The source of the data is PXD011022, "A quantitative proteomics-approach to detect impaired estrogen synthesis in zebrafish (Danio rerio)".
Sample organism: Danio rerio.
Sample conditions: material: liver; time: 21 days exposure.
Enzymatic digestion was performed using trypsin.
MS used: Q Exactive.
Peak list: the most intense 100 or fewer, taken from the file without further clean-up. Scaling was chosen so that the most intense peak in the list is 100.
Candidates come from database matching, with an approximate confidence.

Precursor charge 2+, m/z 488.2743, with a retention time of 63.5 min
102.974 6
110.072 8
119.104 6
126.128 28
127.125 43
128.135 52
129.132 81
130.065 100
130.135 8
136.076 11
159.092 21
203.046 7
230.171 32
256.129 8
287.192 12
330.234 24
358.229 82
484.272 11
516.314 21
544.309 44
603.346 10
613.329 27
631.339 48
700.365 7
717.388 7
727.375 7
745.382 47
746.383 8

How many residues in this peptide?
7 residues in total.

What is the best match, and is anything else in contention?
1. [TMT6plex]-GAWSNVL [0.95]

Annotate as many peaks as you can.
126.13 is tag reporter | 127.13 is tag reporter | 128.14 is tag reporter | 129.13 is tag reporter | 130.14 is tag reporter | 159.09 is imm(W) | 230.17 is cleaved tag | 287.19 is b1 | 330.23 is a2 | 358.23 is b2 | 516.31 is a3 | 544.31 is b3 | 603.35 is a4 | 613.33 is b4-H2O | 631.34 is b4 | 717.39 is a5 | 727.38 is b5-H2O | 745.38 is b5 | 746.38 is b5 13C

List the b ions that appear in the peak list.
b1, b2, b3, b4 and b5.